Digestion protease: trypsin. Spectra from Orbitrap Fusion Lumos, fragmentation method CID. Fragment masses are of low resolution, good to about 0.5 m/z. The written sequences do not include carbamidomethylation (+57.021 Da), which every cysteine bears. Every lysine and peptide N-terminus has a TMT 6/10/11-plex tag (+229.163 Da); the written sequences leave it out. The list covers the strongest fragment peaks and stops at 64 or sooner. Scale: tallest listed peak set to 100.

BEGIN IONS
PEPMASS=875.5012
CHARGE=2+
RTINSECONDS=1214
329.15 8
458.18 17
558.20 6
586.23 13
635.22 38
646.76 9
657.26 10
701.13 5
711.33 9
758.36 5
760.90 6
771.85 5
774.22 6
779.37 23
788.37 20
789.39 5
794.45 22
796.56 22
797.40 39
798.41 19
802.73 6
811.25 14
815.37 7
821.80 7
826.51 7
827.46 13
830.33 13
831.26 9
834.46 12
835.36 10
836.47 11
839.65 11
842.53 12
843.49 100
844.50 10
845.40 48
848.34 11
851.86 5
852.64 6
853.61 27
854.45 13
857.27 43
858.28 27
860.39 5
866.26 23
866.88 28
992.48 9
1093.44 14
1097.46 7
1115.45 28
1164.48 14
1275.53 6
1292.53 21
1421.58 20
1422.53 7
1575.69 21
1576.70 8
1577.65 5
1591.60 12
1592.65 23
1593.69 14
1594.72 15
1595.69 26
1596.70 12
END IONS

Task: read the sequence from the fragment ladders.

Charge 2+ and m/z 875.5012 put the neutral mass of the precursor at 1748.988 Da.

From the C-terminus, the y series, with water plus one proton (19.018) as its origin:
y? 635.22: +616.20 = a stretch that the mass alone does not identify
y? 992.48: +357.26 = K(+229.16)
y? 1093.44: +100.96 = T
y? 1164.48: +71.04 = A
y? 1292.53: +128.05 = Q
y? 1421.58: +129.05 = E
Subtract the last y ion from the whole peptide (MH+): 328.42 = V with the terminal +229.16

b ladder (N-terminus first), start = proton (1.007):
b1 329.15: +328.14 = V with the terminal +229.16
b2 458.18: +129.03 = E
b3 586.23: +128.05 = Q
b4 657.26: +71.03 = A
b5 758.36: +101.10 = T
b6 1115.45: +357.09 = K(+229.16)
b? 1575.69: +460.24 = a stretch that the mass alone does not identify
What is left from the last b ion to MH+ less water: 156.29 = R

Putting the steps together: VEQATK[gap 460.24]R. This is not a full sequence.

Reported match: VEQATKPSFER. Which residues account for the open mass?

- PSFE: calculated 460.196, observed 460.24
The peptide's calculated mass is 1748.983 Da.

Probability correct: 99%
What each peak is: {"y5": 635.22, "y6": 992.48, "y7": 1093.44, "y8": 1164.48, "y9": 1292.53, "y9(2+)": 646.76, "y10": 1421.58, "y10(2+)": 711.33, "b1": 329.15, "b2": 458.18, "b3": 586.23, "b4": 657.26, "b5": 758.36, "b6": 1115.45, "b10": 1575.69, "b10(2+)": 788.37, "y9-NH3": 1275.53, "b6-H2O": 1097.46, "a3": 558.20, "precursor-H2O(2+)": 866.26, "y10 M+1": 1422.53, "b10 M+1": 1576.70}